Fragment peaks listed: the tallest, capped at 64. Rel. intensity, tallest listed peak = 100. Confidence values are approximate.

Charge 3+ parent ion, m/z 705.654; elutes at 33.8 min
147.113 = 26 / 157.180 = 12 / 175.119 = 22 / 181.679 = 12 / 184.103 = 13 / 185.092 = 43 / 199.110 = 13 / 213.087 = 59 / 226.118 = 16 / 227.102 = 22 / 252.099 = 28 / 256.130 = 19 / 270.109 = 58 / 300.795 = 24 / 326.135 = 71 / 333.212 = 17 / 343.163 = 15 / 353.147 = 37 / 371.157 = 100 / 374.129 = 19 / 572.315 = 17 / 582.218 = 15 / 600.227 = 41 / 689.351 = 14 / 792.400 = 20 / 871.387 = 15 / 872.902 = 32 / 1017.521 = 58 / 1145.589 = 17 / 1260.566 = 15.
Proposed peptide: DPGTPESGNDQPQSDKESVK
ID confidence: high, 90%
Modified residues: none
Elemental formula: C85H135N25O38
Matched intensity: 74%
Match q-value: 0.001
From protein: Endomucin (Emcn, Q6AY82)
Location: 209-228
Protein's organism: Rattus norvegicus
Order not fixed by the main ion series: D1-P2, P5-D10, P12-Q13, S14-E17, S18-V19
Fragment ions: [(147.113, "y1"), (185.092, "a2"), (199.110, "int. TP"), (213.087, "b2"), (226.118, "int. QP"), (227.102, "int. PE"), (252.099, "b3-H2O"), (256.130, "int. PGT"), (270.109, "b3"), (333.212, "y3"), (343.163, "a4"), (353.147, "b4-H2O"), (371.157, "b4"), (374.129, "int. SGND"), (600.227, "int. PESGND"), (792.400, "y7"), (872.902, "y16^2+"), (1017.521, "y9"), (1145.589, "y10")]

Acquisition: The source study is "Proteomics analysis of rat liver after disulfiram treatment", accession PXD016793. The biological source of the sample is Rattus norvegicus. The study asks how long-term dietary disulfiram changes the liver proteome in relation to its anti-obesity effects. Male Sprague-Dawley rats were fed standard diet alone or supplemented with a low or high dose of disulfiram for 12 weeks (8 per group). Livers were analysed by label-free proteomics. Conditions of this sample: strain: Sprague-Dawley; material: liver; treatment: none (standard diet alone); dose: 0 mg/kg body weight; medium: standard diet; time: 12 weeks. Proteins were cut into peptides with trypsin. Fragment spectra were generated by HCD and measured on Q Exactive.